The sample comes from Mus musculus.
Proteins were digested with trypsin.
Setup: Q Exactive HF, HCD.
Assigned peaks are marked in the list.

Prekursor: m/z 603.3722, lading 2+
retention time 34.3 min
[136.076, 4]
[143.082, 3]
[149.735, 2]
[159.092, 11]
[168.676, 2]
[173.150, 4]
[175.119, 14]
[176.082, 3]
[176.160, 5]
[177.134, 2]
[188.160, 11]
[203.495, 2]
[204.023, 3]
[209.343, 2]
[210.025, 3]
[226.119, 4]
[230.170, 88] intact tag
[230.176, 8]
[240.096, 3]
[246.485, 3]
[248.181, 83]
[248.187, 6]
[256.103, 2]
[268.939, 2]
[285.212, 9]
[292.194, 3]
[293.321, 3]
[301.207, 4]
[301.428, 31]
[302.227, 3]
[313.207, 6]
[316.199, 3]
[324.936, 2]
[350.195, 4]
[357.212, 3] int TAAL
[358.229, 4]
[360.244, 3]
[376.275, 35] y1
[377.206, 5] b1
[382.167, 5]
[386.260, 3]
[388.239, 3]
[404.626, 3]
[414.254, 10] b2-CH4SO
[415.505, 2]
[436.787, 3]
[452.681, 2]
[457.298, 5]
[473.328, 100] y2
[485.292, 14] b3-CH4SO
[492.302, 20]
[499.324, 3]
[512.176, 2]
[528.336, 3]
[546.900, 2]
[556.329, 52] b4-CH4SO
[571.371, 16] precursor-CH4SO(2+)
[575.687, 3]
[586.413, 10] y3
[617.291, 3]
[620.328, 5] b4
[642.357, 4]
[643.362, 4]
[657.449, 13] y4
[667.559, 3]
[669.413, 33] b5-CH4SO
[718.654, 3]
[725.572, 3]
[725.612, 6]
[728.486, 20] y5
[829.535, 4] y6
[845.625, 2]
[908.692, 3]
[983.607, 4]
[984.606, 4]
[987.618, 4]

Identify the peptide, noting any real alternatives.
[+229.1629]-M[+15.9949]TAALPK[+229.1629] (confidence 99%)

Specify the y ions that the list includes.
y1, y2, y3, y4, y5 and y6.

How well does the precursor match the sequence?
Computed m/z 603.3700, giving +3.6 ppm error.

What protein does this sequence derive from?
Neuroendocrine convertase 1 (Pcsk1, P63239), residues 137 to 143 (shared; other genes: 1).

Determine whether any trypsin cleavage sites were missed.
Zero.